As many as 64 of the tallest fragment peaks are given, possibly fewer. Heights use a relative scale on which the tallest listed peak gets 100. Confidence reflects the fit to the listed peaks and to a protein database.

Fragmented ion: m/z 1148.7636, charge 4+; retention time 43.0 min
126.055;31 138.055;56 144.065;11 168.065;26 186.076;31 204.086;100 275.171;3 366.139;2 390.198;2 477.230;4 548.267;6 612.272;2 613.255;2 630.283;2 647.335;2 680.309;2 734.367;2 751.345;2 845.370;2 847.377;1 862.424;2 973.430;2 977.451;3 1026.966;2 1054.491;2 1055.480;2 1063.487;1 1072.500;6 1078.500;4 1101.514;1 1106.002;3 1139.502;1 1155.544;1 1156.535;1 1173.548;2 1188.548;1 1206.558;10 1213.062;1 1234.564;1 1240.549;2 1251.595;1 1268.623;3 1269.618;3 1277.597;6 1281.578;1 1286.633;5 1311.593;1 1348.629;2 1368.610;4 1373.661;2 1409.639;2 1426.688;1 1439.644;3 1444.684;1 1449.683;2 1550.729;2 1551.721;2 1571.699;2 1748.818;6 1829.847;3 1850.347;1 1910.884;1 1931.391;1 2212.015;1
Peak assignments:
m/z 275.171: y(3)
m/z 390.198: y(4)
m/z 477.230: y(5)
m/z 548.267: y(6)
m/z 647.335: y(7)
m/z 734.367: y(8)
m/z 862.424: y(9)
m/z 977.451: y(10)
m/z 1078.500: y(11)
m/z 1206.558: y(13)
m/z 1277.597: y(14)
m/z 1348.629: y(15)
m/z 1449.683: y(16)
m/z 1550.729: y(17)
m/z 1026.966: y(22)++
m/z 1106.002: y(24)++
m/z 1213.062: y(26)++
m/z 630.283: b(8)
m/z 845.370: b(10)
m/z 973.430: b(11)
m/z 1072.500: b(12)
m/z 1173.548: b(13)
m/z 1286.633: b(14)
m/z 1373.661: b(15)
m/z 1188.548: y(13)-H2O
m/z 612.272: b(8)-H2O
m/z 613.255: b(8)-NH3
m/z 1054.491: b(12)-H2O
m/z 1055.480: b(12)-NH3
m/z 1155.544: b(13)-H2O
m/z 1268.623: b(14)-H2O
m/z 1426.688: b(16)-H2O
m/z 138.055: HexNAc fragment oxonium
m/z 144.065: HexNAc fragment oxonium
m/z 168.065: HexNAc-2H2O oxonium
m/z 186.076: HexNAc-H2O oxonium
m/z 204.086: HexNAc oxonium
m/z 366.139: HexHexNAc oxonium
m/z 1748.818: Y0++
m/z 1850.347: Y1++
m/z 1269.618: b(14)-H2O iso1
m/z 1551.721: y(17) iso1
Best hit: GNSAASAASQQVTLSAGSQTETTAAGATDQSVASDGAK and O-linked sugar of composition HexNAc3Hex3 (+1095.397 Da), position not fixed by the fragments - fairly high, 90%
Measured neutral mass: 4591.025 Da

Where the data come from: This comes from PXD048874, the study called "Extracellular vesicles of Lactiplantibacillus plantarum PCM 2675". Sample conditions: organism: Lactiplantibacillus plantarum; strain: PCM 2675; material: extracellular vesicles; medium: MRS agar. Proteins were cut into peptides with trypsin. The mass spectrometer used for acquisition was Q Exactive HF.